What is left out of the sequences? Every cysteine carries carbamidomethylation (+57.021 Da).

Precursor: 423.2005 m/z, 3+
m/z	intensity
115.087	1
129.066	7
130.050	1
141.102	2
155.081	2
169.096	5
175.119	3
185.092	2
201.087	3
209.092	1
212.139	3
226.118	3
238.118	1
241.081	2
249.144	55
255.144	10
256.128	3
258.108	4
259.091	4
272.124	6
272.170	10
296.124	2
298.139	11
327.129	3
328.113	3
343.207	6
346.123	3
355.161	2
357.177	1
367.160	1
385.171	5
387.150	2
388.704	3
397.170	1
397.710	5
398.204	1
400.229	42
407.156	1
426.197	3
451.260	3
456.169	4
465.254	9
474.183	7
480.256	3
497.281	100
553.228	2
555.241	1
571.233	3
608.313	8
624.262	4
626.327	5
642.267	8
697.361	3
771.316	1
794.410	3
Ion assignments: 129.07 b2; 141.10 PA-CO internal; 155.08 PG internal; 169.10 PA internal; 175.12 y1; 185.09 SP internal; 201.09 AE internal; 226.12 PGA internal; 238.12 SPA-H2O internal; 241.08 EE-H2O internal; 249.14 y5++; 255.14 y2-NH3; 256.13 SPA internal; 258.11 b3; 259.09 EE internal; 272.17 y2; 298.14 PAE internal; 328.11 EES-H2O internal; 343.21 y3; 346.12 EES internal; 355.16 AEPG internal; 385.17 ESPA internal; 387.15 b4; 388.70 y8-H2O++; 397.71 y8++; 400.23 y4; 456.17 b5-H2O; 474.18 b5; 480.26 y5-NH3; 497.28 y5; 553.23 b6-H2O; 571.23 b6; 608.31 y6-H2O; 624.26 b7-H2O; 626.33 y6; 642.27 b7; 697.36 y7; 771.32 b8; 794.41 y8
Sequence: GAEESPAEPGAPR - 99%
Mass error: -3.4 ppm; Intensity explained: 90%; Cleavages seen: 11 of 12; Protein: Intron Large complex component GCFC2 (GCFC2, P16383); Location: 21-33; Species: Homo sapiens

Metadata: Derived from Homo sapiens. Fragment ions were generated by HCD.